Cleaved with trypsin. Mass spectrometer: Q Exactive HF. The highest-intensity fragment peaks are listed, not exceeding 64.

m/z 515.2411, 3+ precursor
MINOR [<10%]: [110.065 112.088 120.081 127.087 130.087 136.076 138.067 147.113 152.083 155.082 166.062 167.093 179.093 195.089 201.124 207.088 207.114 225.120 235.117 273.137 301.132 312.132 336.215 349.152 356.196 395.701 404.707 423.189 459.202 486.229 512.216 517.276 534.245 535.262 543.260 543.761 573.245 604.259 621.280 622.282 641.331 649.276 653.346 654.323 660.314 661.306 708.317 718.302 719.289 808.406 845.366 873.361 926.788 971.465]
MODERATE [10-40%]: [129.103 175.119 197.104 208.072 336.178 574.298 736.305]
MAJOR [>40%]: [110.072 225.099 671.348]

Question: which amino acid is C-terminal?
The residue is arginine (R).

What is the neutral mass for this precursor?
Applying (m/z − 1.00728) × 3 yields 1542.701 Da.

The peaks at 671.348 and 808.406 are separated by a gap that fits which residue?
Peak-to-peak difference 137.058; matches histidine (H), residue mass 137.059.

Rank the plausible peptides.
  SHSFNYHPGGSPTR (almost certain, 99%)

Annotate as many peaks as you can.
Imm-H 110.072; Imm-R-NH3 112.088; Imm-F 120.081; int PG-CO 127.087; Imm-Y 136.076; int PG 155.082; y1 175.119; a2 197.104; b2-H2O 207.088; b2 225.099; int HP 235.117; int YH-CO 273.137; int YH 301.132; b3 312.132; y7++ 336.178; int SFN 349.152; y3-NH3 356.196; y8-H2O++ 395.701; y8++ 404.707; b4 459.202; y9++ 486.229; int SFNY 512.216; y5 517.276; y10-H2O++ 534.245; y10++ 543.260; y10++ isotope 543.761; b5 573.245; y6 574.298; y7-H2O 653.346; y7-NH3 654.323; y12++ 660.314; y7 671.348; b6-H2O 718.302; b6-NH3 719.289; b6 736.305; y8 808.406; a7 845.366; b7 873.361; y9 971.465

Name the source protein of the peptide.
Heat shock protein 40 (A4U848, Locusta migratoria), residues 147 to 160.